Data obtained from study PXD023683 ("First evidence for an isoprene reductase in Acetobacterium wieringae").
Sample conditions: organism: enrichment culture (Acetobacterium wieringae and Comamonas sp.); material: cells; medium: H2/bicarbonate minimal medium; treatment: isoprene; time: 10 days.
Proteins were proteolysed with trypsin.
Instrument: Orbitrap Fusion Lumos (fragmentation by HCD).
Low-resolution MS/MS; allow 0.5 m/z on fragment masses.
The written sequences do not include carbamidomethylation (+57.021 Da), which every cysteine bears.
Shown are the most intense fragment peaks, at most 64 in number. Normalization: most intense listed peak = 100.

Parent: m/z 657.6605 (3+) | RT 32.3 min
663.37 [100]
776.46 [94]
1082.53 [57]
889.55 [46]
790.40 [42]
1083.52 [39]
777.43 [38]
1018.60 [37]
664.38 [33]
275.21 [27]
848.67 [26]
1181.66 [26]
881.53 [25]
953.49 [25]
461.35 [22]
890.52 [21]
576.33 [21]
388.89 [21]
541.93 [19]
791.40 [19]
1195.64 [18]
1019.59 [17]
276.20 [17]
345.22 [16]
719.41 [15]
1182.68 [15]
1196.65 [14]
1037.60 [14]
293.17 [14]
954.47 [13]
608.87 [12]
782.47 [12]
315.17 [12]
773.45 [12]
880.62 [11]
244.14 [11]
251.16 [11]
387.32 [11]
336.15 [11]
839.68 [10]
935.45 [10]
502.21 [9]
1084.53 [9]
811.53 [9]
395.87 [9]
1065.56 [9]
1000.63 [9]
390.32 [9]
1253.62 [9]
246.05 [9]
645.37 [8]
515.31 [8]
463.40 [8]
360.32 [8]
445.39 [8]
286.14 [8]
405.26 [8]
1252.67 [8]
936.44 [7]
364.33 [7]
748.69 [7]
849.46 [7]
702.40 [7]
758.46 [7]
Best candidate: FKEANEAYEILSDADKK
How sure: almost certain, 99%
Mods: none
Chemical formula: C87H135N21O31
Theoretical neutral mass: 1969.9633 Da
Precursor mass error: -1.8 ppm
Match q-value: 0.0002
Precursor neutral mass: 1969.960 Da
What each peak is:
663.37 [100] <y6>
776.46 [94] <y7>
1082.53 [57] <b9>
889.55 [46] <y8>
790.40 [42] <b7>
1083.52 [39] <b9 iso1>
777.43 [38] <y7 iso1>
1018.60 [37] <y9>
664.38 [33] <y6 iso1>
275.21 [27] <y2>
848.67 [26] <y15++>
1181.66 [26] <y10>
881.53 [25] <?>
953.49 [25] <b8>
461.35 [22] <y4>
890.52 [21] <y8 iso1>
576.33 [21] <y5>
388.89 [21] <y7++ or y10-H2O+++>
541.93 [19] <b9++>
791.40 [19] <?>
1195.64 [18] <b10>
1019.59 [17] <y9 iso1>
276.20 [17] <?>
345.22 [16] <?>
719.41 [15] <b6>
1182.68 [15] <y10 iso1>
1196.65 [14] <b10 iso1>
1037.60 [14] <?>
293.17 [14] <?>
954.47 [13] <b8 iso1>
608.87 [12] <?>
782.47 [12] <b14-H2O++>
315.17 [12] <?>
773.45 [12] <b7-NH3>
880.62 [11] <?>
244.14 [11] <?>
251.16 [11] <?>
387.32 [11] <?>
336.15 [11] <?>
839.68 [10] <?>
935.45 [10] <b8-H2O>
502.21 [9] <?>
1084.53 [9] <?>
811.53 [9] <?>
395.87 [9] <b7++>
1065.56 [9] <?>
1000.63 [9] <?>
390.32 [9] <y3>
1253.62 [9] <?>
246.05 [9] <?>
645.37 [8] <y6-H2O>
515.31 [8] <?>
463.40 [8] <?>
360.32 [8] <b6++>
445.39 [8] <y8++>
286.14 [8] <?>
405.26 [8] <b3>
1252.67 [8] <y11>
936.44 [7] <?>
364.33 [7] <?>
748.69 [7] <y13++>
849.46 [7] <?>
702.40 [7] <b6-NH3>
758.46 [7] <y7-H2O>